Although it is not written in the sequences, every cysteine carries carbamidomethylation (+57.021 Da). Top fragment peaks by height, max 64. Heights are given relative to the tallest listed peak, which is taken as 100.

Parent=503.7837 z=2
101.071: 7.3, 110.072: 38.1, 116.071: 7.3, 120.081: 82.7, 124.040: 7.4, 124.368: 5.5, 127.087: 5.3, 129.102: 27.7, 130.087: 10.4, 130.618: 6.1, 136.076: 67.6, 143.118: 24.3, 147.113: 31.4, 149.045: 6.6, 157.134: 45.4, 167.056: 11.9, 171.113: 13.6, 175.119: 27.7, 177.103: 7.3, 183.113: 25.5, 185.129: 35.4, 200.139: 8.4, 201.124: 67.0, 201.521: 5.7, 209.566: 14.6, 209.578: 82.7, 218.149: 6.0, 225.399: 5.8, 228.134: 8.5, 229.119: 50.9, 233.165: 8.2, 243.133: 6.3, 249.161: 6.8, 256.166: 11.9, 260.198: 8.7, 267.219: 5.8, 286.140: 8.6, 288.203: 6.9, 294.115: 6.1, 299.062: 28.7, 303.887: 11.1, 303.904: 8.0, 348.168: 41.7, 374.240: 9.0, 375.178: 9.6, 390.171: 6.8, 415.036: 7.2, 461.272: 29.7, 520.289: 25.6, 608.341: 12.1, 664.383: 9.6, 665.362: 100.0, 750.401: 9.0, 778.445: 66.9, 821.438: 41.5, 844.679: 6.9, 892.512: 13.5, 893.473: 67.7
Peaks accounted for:
immonium F: 120.081
y1-H2O+: 129.102
y1-NH3+: 130.087
int LG-CO: 143.118
y1+: 147.113
int LG: 171.113
int NL-CO: 200.139
a2+: 201.124
int NL: 228.134
b2+: 229.119
y2+: 260.198
int N[+0.9840]LG: 286.140
y3+: 374.240
y4+: 461.272
y5+: 608.341
y6+: 665.362
y7+: 778.445
y8+: 893.473
Best candidate: IN[+0.9840]LGFSNLK - 99%
PTMs: deamidation on N2
Mass error: +3.3 ppm
Backbone bonds with an ion: 8 of 8
Protein's organism: Homo sapiens
Measured neutral mass: 1005.553 Da

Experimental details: This one is from Homo sapiens. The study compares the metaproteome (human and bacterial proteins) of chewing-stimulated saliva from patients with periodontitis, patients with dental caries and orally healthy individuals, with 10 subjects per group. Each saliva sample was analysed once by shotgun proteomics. Sample conditions: material: stimulated saliva; extract: LysC and trypsin digest; method: nano-LC C18 reversed phase, Q Exactive HF, top12 DDA HCD. The digestion used trypsin. Fragmented by HCD.